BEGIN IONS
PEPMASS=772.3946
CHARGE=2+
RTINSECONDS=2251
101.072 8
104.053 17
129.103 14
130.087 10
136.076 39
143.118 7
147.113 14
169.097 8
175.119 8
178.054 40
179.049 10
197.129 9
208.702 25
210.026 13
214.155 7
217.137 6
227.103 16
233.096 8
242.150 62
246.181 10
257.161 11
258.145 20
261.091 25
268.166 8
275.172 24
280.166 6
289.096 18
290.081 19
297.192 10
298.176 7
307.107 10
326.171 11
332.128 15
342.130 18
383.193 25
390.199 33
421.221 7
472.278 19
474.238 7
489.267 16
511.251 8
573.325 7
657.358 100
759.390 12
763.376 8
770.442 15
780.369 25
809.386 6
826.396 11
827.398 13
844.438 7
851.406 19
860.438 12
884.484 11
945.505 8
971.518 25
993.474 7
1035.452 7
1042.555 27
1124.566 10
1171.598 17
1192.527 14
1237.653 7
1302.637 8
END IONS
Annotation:
147.113	y_1
275.172	y_2
390.199	y_3
489.267	y_4
657.358	y_6
770.442	y_7
884.484	y_8
971.518	y_9
1042.555	y_10
1171.598	y_11
1302.637	y_12
242.150	b_3
129.103	y_1-H2O
130.087	y_1-NH3
257.161	y_2-H2O
258.145	y_2-NH3
101.072	a_2
214.155	a_3
169.097	internal-PA
233.096	internal-ME-CO
261.091	internal-ME
268.166	internal-PAV
332.128	internal-MEA
383.193	internal-PAVD
511.251	internal-PAVDQ
104.053	immonium M
Proposed sequence: AGIMEASNLPAVDQK
Estimated probability: 99%
Other possibilities: none
PTMs: none; Chemical formula: C65H110N18O23S; Precursor mass error: +2.2 ppm; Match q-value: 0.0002; Measured neutral mass: 1542.775 Da

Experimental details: This one is from Macrostomum lignano. Experimental condition: strain: DV1; material: tail tissue; extract: deglycosylated. The digestion used trypsin. Setup: Q Exactive, HCD.